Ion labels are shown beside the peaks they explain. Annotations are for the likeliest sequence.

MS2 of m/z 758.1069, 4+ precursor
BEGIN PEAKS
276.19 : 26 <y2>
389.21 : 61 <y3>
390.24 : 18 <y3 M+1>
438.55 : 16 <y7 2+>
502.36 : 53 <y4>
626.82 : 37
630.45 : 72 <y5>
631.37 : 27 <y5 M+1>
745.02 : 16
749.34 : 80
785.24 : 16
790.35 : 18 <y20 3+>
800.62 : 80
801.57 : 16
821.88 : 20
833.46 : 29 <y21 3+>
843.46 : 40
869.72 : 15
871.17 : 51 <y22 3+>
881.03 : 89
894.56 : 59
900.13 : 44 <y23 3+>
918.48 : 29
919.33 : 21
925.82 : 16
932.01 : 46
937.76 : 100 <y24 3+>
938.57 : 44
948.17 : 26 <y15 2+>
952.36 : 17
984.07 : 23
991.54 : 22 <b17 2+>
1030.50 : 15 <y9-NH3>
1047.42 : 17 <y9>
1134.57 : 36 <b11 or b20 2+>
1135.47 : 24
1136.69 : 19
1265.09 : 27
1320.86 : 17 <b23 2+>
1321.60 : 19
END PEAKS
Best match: SMLSLESTTLAAQHC[+71.0371]C[+71.0371]YGDNMQLITR isolated at M+1 (confidence 85%)
From protein: Isthmin-1 (Ism1, A2ATD1)
Protein positions: 361-386
Taxon: Mus musculus
Neutral mass: 3028.398 Da (M+1 peak)

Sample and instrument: Species sampled: Mus musculus. Conditions of this sample: material: purified recombinant protein (ISM1-His); genotype: recombinant His-tagged Ism1; method: LC-MS, 6220 time-of-flight. The proteins were cleaved with trypsin. Fragment ions were generated by CID. Fragment masses are of low resolution, good to about 0.5 m/z.